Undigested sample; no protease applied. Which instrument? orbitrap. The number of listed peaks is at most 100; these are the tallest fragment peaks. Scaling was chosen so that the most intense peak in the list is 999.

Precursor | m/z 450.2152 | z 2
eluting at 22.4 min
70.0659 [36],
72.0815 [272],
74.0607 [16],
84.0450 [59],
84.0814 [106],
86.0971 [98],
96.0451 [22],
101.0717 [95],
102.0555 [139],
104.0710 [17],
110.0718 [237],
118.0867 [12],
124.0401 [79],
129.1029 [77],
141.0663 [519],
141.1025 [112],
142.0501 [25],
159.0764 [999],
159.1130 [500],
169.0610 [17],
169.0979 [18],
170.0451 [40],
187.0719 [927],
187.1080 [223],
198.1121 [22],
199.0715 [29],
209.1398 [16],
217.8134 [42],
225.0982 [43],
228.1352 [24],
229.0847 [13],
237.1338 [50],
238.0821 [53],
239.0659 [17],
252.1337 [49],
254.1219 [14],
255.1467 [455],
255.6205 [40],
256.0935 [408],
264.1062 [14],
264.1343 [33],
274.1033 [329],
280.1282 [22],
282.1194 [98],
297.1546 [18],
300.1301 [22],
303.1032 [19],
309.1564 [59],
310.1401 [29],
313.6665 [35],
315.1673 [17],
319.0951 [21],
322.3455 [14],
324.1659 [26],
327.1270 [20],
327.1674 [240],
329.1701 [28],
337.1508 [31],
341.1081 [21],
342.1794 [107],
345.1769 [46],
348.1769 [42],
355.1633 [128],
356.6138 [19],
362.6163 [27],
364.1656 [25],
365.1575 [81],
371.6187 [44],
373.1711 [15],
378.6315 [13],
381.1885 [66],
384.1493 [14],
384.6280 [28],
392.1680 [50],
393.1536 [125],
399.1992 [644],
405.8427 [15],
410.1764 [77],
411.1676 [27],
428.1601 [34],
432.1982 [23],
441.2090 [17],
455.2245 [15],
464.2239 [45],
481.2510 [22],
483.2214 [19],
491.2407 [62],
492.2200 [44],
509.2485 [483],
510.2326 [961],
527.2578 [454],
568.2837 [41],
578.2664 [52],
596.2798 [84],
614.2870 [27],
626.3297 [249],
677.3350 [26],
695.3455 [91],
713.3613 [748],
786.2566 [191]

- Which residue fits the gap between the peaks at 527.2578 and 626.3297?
  The residue matching the gap of 99.0719 is valine (V), residue mass 99.0684.

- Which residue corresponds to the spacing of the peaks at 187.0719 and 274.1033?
  A gap of 87.0314 fits serine (S), residue mass 87.0320.

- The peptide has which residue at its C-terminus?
  That is valine (V).

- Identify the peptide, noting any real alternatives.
  GESVQGSHV 99%

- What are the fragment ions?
  159.0764 is a2; 510.2326 is y5-NH3; 187.0719 is b2; 713.3613 is y7; 399.1992 is y4; 159.1130 is internal SV-CO; 509.2485 is y5-H2O; 255.1467 is y2; 527.2578 is y5; 256.0935 is b3-H2O; 274.1033 is b3; 72.0815 is V immonium; 626.3297 is y6; 110.0718 is H immonium; 187.1080 is internal SV; 102.0555 is E immonium; 355.1633 is b4-H2O; 342.1794 is y3; 282.1194 is internal GSH; 101.0717 is Q immonium; 695.3455 is y7-H2O; 410.1764 is internal QGSH; 381.1885 is y4-H2O; 84.0450 is E-H2O immonium; 237.1338 is y2-H2O; 345.1769 is a4; 225.0982 is internal SH; 348.1769 is y7-H2O++; 255.6205 is y5-NH3++; 313.6665 is y6++; 264.1343 is y5++; 324.1659 is y3-H2O; 228.1352 is internal VQ; 483.2214 is b5-H2O; 169.0979 is internal SV-H2O; 297.1546 is internal SVQ-H2O; 441.2090 is p-H2O++; 315.1673 is internal SVQ; 169.0610 is b2-H2O; 373.1711 is b4; 118.0867 is y1

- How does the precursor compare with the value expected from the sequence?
  By calculation the m/z is 450.2145, which means an error of +1.5 ppm.